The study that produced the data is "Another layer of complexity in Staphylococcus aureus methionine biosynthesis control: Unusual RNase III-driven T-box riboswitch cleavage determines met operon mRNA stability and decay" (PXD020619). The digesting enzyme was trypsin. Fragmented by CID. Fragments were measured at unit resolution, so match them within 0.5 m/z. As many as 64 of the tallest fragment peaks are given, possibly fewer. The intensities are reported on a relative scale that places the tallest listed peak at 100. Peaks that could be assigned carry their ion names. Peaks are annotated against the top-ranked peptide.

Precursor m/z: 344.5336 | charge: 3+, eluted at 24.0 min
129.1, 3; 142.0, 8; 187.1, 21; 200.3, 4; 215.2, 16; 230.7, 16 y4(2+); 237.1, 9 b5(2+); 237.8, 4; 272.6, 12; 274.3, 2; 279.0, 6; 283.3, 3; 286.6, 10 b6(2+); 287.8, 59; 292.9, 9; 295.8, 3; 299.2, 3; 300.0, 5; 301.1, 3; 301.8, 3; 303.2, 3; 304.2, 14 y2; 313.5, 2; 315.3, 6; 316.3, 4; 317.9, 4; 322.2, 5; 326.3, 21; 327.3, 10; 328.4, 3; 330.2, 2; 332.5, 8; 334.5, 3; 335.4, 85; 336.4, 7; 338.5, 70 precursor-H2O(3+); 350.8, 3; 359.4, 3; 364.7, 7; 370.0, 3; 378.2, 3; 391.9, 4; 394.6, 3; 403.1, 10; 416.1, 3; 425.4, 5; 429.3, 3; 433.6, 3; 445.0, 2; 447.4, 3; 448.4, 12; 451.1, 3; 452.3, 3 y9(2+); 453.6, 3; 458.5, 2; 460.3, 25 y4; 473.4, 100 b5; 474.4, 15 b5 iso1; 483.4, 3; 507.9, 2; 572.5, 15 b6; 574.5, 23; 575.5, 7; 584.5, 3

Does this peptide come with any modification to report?
No modification to report.

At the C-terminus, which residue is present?
Arginine, symbol R.

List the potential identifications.
KISSGVGVER
Estimated confidence: confident, 99%